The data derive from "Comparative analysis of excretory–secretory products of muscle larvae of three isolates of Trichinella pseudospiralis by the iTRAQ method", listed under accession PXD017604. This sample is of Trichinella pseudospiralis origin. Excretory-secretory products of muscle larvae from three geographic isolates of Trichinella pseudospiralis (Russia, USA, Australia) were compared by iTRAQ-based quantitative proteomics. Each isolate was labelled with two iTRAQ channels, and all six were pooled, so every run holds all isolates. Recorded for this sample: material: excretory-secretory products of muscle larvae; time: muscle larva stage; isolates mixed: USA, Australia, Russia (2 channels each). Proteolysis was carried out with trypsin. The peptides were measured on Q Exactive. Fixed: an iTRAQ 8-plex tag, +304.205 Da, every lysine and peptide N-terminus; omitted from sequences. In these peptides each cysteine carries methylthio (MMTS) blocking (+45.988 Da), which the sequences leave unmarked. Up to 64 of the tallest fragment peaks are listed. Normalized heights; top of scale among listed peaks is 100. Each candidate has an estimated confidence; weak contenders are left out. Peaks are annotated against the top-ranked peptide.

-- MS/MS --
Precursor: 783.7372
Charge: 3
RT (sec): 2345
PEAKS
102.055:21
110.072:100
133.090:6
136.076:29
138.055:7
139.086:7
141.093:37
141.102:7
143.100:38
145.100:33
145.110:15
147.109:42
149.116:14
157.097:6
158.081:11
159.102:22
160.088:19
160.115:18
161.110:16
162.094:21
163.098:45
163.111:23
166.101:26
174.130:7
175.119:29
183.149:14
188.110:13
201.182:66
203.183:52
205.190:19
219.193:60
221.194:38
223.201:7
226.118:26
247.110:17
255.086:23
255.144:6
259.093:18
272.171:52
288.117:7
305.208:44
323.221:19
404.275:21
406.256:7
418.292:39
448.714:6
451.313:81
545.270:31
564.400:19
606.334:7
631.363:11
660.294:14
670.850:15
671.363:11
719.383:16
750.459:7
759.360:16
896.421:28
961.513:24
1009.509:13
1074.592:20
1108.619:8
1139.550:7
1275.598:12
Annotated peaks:
- 175.119: y1 +R
- 272.171: y2 +P
- 545.270: y5 +SGE
- 660.294: y6 +D
- 759.360: y7 +V
- 896.421: y8 +H
- 448.714: y8^2
- 1009.509: y9 +I
- 1275.598: y11 +HE
- 418.292: b1 +I
- 719.383: b4 +EGD
- 961.513: b6 +LE
- 1074.592: b7 +L
- 606.334: b8^2 +H
- 670.850: b9^2 +E
- 255.144: y2-NH3
- 102.055: immonium E
- 110.072: immonium H
Putative IDs:
#1 IEGDLELHEIHVDSGEPR	99%
Mods: only the fixed ones | Precursor mass error: -0.7 ppm | Matched intensity: 30% | Source protein: Galectin (GAL-1, A0A0V0XGD9) | Location: 275-292 | Species: Trichinella pseudospiralis | Observed mass: 2348.190 Da | Order taken from the database: E2-D4, L5-E6, S14-E16